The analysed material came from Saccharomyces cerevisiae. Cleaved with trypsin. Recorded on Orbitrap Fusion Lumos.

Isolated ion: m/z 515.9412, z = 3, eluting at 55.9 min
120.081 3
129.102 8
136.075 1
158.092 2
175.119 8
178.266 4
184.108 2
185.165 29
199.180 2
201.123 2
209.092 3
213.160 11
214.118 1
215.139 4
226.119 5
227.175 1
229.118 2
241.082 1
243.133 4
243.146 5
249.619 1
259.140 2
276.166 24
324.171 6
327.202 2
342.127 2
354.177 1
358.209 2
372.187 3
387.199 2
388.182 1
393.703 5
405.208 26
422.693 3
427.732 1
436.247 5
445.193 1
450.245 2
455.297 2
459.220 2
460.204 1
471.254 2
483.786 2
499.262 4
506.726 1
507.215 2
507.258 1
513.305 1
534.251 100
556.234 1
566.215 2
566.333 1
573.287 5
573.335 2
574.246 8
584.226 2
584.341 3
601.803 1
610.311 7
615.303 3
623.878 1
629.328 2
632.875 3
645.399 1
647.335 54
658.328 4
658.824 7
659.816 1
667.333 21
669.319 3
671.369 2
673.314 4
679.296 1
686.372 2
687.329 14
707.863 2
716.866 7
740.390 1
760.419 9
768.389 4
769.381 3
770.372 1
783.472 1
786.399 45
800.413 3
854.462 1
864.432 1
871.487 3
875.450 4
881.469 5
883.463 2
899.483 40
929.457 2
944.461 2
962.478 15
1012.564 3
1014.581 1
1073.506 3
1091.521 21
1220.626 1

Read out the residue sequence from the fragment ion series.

Precursor at m/z 515.9412 and 3+, hence neutral mass 1544.802 Da.

y series, read from the C-terminus, starting from water plus a proton (19.018):
y1 175.119: +156.101 = R
y2 276.166: +101.047 = T
y3 405.208: +129.042 = E
y4 534.251: +129.043 = E
y5 647.335: +113.084 = L/I
y6 760.419: +113.084 = L/I
y7 875.450: +115.031 = D
y8 962.478: +87.028 = S
y9 1091.521: +129.043 = E
Intact peptide (MH+) less the final y ion: 454.29 = an unassigned stretch

With a proton (1.007) as the starting point, the b ladder from the N-terminus reads:
b2 213.160: +212.153 = a gap that could be L/I + V
b3 327.202: +114.042 = N
b4 455.297: +128.095 = K
b5 584.341: +129.044 = E
b6 671.369: +87.028 = S
b7 786.399: +115.030 = D
b8 899.483: +113.084 = L/I
b9 1012.564: +113.081 = L/I

Reading, N- to C-terminus: <gap 212.153>NKESDLLEETR (unresolved stretches are given as masses). L is written for L/I.

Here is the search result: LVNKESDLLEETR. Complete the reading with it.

212.153 = LV (calculated 212.152)
Total: 1544.805 Da calculated, 1544.802 Da from the precursor.

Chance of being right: 0.99
What each peak is: 534.251 y4, 647.335 y5, 786.399 b7, 899.483 b8, 185.165 a2, 405.208 y3, 276.166 y2, 1091.521 y9, 667.333 y11²⁺, 962.478 y8, 213.160 b2, 760.419 y6, 175.119 y1, 716.866 y12²⁺, 610.311 y10²⁺, 658.824 y11-NH3²⁺, 324.171 y5²⁺, 393.703 b7²⁺, 881.469 b8-H2O, 243.146 int(NK), 768.389 b7-H2O, 658.328 y11-H2O²⁺, 875.450 y7, 215.139 int(LE-CO), 243.133 int(LE), 1073.506 y9-H2O, 1012.564 b9, 584.341 b5, 372.187 int(NKE), 871.487 a8, 671.369 b6, 455.297 b4, 259.140 y2-NH3, 944.461 y8-H2O, 450.245 b8²⁺, 327.202 b3, 387.199 y3-H2O, 471.254 int(VNKE), 229.118 int(DL), 199.180 int(LL-CO), 459.220 int(NKES), 629.328 y5-H2O, 707.863 y12-H2O²⁺, 201.123 int(DL-CO), 158.092 y1-NH3, 566.333 b5-H2O, 388.182 y3-NH3, 601.803 y10-NH3²⁺, 214.118 int(VN), 354.177 int(NKE-H2O), 460.204 int(KESD), 227.175 int(LL), 445.193 int(ESDL)